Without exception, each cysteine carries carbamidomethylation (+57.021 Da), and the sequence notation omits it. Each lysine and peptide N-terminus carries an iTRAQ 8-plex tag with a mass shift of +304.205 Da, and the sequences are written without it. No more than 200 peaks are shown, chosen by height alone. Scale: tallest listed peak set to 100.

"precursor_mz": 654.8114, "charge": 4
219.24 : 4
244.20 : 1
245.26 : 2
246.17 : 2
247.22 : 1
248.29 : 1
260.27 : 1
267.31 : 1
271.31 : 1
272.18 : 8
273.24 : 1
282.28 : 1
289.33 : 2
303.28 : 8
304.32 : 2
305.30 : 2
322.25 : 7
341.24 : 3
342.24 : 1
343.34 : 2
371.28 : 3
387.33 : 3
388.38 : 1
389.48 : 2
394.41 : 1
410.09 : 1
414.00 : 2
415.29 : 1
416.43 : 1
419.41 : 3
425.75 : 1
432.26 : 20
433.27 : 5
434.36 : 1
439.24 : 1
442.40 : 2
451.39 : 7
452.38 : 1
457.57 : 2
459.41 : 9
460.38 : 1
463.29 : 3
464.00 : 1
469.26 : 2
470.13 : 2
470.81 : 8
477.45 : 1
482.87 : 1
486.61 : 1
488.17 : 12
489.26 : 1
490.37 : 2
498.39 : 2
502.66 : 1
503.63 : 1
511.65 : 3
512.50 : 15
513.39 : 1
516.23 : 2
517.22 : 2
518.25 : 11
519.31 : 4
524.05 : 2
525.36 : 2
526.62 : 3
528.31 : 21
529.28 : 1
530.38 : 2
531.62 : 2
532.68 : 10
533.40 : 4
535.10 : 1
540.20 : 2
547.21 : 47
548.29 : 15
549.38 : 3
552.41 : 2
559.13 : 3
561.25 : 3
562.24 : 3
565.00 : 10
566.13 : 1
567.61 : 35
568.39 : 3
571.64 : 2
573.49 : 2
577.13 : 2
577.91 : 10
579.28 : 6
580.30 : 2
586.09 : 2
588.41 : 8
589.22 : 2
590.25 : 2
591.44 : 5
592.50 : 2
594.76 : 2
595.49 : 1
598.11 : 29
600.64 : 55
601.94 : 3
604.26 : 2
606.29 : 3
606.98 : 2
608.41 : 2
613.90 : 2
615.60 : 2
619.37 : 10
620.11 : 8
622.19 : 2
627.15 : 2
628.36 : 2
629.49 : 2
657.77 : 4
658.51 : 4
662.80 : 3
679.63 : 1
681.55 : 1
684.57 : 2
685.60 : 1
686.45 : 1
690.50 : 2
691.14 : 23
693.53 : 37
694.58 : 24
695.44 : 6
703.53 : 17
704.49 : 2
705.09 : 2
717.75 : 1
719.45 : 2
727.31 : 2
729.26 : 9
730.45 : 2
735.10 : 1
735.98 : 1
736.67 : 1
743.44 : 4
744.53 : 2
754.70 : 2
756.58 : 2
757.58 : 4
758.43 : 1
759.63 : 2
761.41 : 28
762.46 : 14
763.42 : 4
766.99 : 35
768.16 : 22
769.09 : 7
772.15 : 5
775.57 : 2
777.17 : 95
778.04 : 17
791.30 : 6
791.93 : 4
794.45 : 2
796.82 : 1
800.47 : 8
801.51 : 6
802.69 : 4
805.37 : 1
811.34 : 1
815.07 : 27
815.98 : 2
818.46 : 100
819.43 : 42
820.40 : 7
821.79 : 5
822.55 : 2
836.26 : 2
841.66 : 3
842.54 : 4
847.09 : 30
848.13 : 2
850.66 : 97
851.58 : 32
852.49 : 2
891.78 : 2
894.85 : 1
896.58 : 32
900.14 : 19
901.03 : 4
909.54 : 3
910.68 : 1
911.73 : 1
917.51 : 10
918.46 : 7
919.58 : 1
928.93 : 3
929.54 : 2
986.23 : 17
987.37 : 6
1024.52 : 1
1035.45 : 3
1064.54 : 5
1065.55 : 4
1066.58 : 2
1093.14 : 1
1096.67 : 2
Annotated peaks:
  246.17 y(2) +AR
  303.28 y(3) +G
  432.26 y(4) +E
  547.21 y(5) +D
  761.41 y(7) +DV
  818.46 y(8) +G
  917.51 y(9) +V
  1064.54 y(10) +F
  532.68 y(10)++
  419.41 b(1) +N
  588.41 b(8)++
  703.53 b(10)++ +ET
  777.17 b(11)++ +F
  850.66 b(12)++ +F
  900.14 b(13)++ +V
  986.23 b(15)++ +GD
  800.47 y(8)-H2O
  459.41 y(9)++ or b(2)-NH3
  433.27 y(4) iso1
  548.29 y(5) iso1
  762.46 y(7) iso1
  819.43 y(8) iso1
  918.46 y(9) iso1
  1065.55 y(10) iso1
Putative peptide: NGYHGDLNETFFVGDVDEGAR (99%)
Monoisotopic mass: 2615.2195 Da
Share of listed intensity explained: 40%
Cleavages seen: 12 of 20
Protein: Methionine aminopeptidase (Metap1, D3ZE72)
Observed mass: 2615.216 Da

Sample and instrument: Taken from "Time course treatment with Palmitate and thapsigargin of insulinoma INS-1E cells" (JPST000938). In terms of species, the sample is from Rattus rattus. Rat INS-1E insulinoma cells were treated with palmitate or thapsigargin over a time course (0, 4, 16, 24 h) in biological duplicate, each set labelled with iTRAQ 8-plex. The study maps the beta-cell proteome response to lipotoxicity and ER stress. Sample details: material: INS-1E insulinoma cells; strain: INS-1E. The digestion used trypsin. Spectra were recorded on LTQ Orbitrap Velos using CID fragmentation. Fragment m/z values are accurate only to about 0.5.